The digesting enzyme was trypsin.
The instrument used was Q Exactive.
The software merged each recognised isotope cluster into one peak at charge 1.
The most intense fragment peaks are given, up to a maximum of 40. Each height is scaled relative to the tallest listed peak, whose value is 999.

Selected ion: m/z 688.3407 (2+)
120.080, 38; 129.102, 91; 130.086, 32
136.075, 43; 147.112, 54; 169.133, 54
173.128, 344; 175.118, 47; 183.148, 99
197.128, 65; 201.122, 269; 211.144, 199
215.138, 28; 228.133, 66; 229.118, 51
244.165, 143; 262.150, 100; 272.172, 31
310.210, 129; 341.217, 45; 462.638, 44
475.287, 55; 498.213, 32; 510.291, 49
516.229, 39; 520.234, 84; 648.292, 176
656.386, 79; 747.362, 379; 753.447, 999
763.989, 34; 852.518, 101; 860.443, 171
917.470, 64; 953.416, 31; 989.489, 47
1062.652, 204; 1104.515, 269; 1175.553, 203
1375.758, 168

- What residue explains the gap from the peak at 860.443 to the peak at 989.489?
  Gap 129.046: glutamate (E), residue mass 129.043.

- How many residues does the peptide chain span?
  Residues: 12.

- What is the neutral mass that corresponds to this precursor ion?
  Mass (neutral) 1374.667 Da, computed as (m/z − 1.00728) × 2.

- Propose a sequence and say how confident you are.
  SLADEIVQEESR (confidence 0.99)

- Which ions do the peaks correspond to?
  173.128 -> a2; 175.118 -> y1; 201.122 -> b2; 228.133 -> internal VQ; 244.165 -> a3; 262.150 -> y2; 341.217 -> internal IVQ; 498.213 -> b5-H2O; 516.229 -> b5; 520.234 -> y4; 648.292 -> y5; 747.362 -> y6; 860.443 -> y7; 989.489 -> y8; 1104.515 -> y9; 1175.553 -> y10

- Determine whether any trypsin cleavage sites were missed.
  Missed cleavages: none.

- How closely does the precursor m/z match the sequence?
  The mass error is +3.0 ppm, as the calculated m/z is 688.3386.

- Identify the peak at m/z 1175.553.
  m/z 1175.553: y10, the last 10 residues (ADEIVQEESR), charge 1+.